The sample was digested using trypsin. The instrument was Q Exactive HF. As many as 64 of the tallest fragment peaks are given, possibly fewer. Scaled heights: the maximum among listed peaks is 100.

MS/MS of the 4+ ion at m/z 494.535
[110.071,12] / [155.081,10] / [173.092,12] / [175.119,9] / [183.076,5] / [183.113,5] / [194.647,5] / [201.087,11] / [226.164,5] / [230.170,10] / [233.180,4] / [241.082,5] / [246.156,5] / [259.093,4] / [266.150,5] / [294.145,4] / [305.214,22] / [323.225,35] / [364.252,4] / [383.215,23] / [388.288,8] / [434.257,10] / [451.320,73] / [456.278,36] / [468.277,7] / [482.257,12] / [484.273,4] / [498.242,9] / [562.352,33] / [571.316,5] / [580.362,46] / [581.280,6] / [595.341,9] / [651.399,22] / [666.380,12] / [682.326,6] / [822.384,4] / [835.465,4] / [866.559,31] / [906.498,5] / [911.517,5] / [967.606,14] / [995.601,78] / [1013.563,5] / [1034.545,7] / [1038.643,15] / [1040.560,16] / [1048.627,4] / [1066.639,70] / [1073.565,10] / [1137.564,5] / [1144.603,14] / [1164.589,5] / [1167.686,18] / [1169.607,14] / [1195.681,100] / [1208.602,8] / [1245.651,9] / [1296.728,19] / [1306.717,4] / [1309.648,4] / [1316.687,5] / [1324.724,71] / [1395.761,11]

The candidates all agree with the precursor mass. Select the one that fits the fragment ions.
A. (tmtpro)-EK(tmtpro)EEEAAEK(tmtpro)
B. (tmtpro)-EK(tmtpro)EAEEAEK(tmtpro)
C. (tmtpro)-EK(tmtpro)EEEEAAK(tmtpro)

B fits best.

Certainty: confident
Peak assignments:
451.32: y1
226.16: y1²⁺
580.36: y2
651.40: y3
434.26: b1
866.56: b2
995.60: b3
1066.64: b4
1195.68: b5
1324.72: b6
1395.76: b7
562.35: y2-H2O
482.26: y6-NH3²⁺
1048.63: b4-H2O
1306.72: b6-H2O
967.61: a3
1038.64: a4
1167.69: a5
1296.73: a6
173.09: int EA-CO
183.08: int EA-H2O
201.09: int EA
241.08: int EE-H2O
259.09: int EE
305.21: whole tag